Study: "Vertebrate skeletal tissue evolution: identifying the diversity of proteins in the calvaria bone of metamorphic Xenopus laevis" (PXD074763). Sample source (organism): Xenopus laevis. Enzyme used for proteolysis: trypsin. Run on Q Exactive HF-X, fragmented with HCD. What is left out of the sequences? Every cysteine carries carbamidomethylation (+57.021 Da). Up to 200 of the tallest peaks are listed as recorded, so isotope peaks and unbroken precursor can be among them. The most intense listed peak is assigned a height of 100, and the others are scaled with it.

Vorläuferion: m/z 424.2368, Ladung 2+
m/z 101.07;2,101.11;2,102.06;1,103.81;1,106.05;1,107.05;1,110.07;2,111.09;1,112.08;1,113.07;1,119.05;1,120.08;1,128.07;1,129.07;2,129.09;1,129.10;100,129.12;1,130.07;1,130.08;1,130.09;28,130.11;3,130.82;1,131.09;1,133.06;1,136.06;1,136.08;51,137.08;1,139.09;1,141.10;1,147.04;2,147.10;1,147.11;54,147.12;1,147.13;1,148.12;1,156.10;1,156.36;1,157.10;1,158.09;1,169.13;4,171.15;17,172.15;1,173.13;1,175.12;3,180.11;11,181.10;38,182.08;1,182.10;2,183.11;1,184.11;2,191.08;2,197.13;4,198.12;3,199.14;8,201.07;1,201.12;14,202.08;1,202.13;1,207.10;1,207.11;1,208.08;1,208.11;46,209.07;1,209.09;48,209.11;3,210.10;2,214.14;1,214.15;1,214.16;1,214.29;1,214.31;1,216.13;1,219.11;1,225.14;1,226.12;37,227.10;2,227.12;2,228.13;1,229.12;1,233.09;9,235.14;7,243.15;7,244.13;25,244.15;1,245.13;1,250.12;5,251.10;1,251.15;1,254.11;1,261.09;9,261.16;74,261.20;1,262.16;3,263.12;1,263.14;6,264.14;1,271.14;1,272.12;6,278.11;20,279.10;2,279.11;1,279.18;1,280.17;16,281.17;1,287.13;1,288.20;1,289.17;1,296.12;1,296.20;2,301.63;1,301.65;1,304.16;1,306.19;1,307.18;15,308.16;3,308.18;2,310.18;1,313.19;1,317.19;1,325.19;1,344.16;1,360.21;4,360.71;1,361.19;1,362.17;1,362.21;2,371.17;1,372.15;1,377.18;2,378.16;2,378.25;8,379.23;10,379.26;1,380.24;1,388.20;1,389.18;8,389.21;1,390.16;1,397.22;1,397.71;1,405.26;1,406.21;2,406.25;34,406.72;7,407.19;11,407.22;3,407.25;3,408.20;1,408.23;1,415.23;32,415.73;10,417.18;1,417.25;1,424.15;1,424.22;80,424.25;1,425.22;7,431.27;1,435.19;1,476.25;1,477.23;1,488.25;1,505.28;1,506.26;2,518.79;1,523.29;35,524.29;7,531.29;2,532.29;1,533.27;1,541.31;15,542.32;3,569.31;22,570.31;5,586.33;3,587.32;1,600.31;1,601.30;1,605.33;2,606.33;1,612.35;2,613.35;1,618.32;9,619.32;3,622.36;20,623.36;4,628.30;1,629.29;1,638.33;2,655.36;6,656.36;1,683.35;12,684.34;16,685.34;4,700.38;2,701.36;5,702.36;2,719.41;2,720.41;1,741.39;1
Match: QPVVYNK [secure]
Mods: none; Elemental formula: C39H62N10O11; Precursor error: -1.1 ppm; Intensity explained: 69%; Bond coverage: 5 of 6; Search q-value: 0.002; Order not fixed by the main ion series: V4-Y5
Fragment ions:
* 101.07 = a(1)
* 101.11 = immonium K
* 129.10 = y(1)-H2O
* 130.09 = y(1)-NH3
* 131.09 = y(1)-NH3 13C
* 136.08 = immonium Y
* 137.08 = immonium Y 13C
* 147.11 = y(1)
* 148.12 = y(1) 13C
* 169.13 = internal-PV-CO
* 171.15 = internal-VV-CO
* 172.15 = internal-VV-CO 13C
* 197.13 = internal-PV
* 198.12 = a(2)
* 199.14 = internal-VV
* 208.11 = b(2)-H2O
* 209.09 = b(2)-NH3
* 209.11 = b(2)-H2O 13C
* 210.10 = b(2)-NH3 13C
* 226.12 = b(2)
* 227.12 = b(2) 13C
* 235.14 = internal-VY-CO
* 243.15 = y(2)-H2O
* 244.13 = y(2)-NH3
* 244.15 = y(2)-H2O 13C
* 245.13 = y(2)-NH3 13C
* 250.12 = internal-YN-CO
* 261.16 = y(2)
* 262.16 = y(2) 13C
* 263.14 = internal-VY
* 264.14 = internal-VY 13C
* 278.11 = internal-YN
* 279.11 = internal-YN 13C
* 296.20 = internal-PVV
* 307.18 = b(3)-H2O
* 308.16 = b(3)-NH3
* 308.18 = b(3)-H2O 13C
* 325.19 = b(3)
* 360.21 = y(6)²⁺
* 360.71 = y(6)²⁺ 13C
* 362.21 = internal-VVY
* 377.18 = internal-VYN
* 406.21 = y(3)-H2O
* 406.25 = b(4)-H2O
* 407.19 = y(3)-NH3
* 408.20 = y(3)-NH3 13C
* 415.23 = precursor-H2O²⁺
* 415.73 = precursor-H2O²⁺ 13C
* 476.25 = internal-VVYN
* 505.28 = y(4)-H2O
* 506.26 = y(4)-NH3
* 523.29 = y(4)
* 524.29 = y(4) 13C
* 569.31 = b(5)-H2O
* 570.31 = b(5)-H2O 13C
* 587.32 = b(5)
* 605.33 = y(5)-NH3
* 606.33 = y(5)-NH3 13C
* 622.36 = y(5)
* 623.36 = y(5) 13C
* 683.35 = b(6)-H2O
* 684.34 = b(6)-NH3
* 685.34 = b(6)-NH3 13C
* 701.36 = b(6)
* 702.36 = b(6) 13C
* 719.41 = y(6)
* 720.41 = y(6) 13C